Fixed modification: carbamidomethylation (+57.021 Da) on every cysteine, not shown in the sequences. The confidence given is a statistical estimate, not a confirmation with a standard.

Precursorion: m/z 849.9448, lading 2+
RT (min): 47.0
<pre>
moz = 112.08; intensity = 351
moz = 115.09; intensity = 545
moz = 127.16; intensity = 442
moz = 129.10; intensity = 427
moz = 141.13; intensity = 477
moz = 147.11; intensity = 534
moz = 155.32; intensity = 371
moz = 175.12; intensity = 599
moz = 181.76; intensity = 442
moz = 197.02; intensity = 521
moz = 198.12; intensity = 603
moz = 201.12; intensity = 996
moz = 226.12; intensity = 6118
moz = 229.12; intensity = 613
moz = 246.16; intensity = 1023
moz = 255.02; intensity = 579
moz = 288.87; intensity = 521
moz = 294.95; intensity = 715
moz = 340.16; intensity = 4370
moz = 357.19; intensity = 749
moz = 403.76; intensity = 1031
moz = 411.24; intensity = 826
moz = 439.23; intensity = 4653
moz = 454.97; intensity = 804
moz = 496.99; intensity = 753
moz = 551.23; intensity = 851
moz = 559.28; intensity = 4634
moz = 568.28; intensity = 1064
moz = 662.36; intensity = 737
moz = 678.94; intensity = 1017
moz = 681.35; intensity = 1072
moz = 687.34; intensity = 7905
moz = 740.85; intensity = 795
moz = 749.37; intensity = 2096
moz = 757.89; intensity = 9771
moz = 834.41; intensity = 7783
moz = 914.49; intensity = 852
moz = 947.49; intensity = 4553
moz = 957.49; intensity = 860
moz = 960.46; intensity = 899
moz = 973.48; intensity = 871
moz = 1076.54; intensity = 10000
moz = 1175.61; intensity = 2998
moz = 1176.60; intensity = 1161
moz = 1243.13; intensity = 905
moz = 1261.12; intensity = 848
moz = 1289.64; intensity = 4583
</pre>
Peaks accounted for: 175.12 [y1] | 246.16 [y2] | 559.28 [y5] | 687.34 [y7] | 834.41 [y8] | 947.49 [y9] | 1076.54 [y10] | 1175.61 [y11] | 1289.64 [y12] | 757.89 [y14(2+)] | 357.19 [y3-H2O] | 749.37 [y14-NH3(2+)] | 198.12 [int. PQ-CO] | 201.12 [int. VE-CO] | 226.12 [int. PQ] | 229.12 [int. VE] | 340.16 [int. PQN] | 439.23 [int. PQNV] | 568.28 [int. PQNVE]
Suggested sequence: LAPQNVELFGAPSEAR
P(correct): 0.99
Calculated monoisotopic mass: 1697.8737 Da | Mass error: +0.8 ppm | Cleavages seen: 10 of 15 | Protein: 182 kDa tankyrase-1-binding protein (TNKS1BP1, Q9C0C2) | Observed mass: 1697.875 Da | Order not fixed by the main ion series: L1-A2, P3-Q4, G10-A11, P12-E14

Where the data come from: Taxon: Homo sapiens. Spectra were acquired by HCD fragmentation.